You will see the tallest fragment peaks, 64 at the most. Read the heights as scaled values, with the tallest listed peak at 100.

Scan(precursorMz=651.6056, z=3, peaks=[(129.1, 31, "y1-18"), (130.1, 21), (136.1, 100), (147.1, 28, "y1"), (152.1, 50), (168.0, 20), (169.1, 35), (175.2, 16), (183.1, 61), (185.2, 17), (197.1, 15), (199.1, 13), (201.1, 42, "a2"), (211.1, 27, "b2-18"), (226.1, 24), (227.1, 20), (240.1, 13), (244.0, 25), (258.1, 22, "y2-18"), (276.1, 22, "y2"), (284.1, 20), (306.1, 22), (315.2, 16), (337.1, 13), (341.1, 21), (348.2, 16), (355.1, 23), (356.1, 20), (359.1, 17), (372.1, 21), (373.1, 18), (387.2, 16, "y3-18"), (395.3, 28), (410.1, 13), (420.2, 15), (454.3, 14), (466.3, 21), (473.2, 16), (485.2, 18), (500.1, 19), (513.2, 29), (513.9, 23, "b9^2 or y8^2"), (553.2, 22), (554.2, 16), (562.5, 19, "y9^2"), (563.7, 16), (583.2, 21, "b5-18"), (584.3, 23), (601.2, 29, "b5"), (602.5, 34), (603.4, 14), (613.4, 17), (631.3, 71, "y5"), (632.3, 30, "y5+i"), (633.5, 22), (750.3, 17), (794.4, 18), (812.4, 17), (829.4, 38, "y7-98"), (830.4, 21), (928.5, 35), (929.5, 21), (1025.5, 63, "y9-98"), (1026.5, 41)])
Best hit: EVENEQTPVS(ph)EPEEEK, probability 0.99
Calculated monoisotopic mass: 1951.7936 Da
Cleavages seen: 5 of 15
From protein: Band 4.1-like protein 2 (Epb41l2, O70318)
Location: 29-44
Species: Mus musculus
Stretches of unproven order: E1-E5, Q6-T7, P8-E11, P12-E14

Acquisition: Material from Mus musculus was analysed. Recorded on Orbitrap Fusion Lumos. MS2 resolution: low (0.5 m/z tolerance).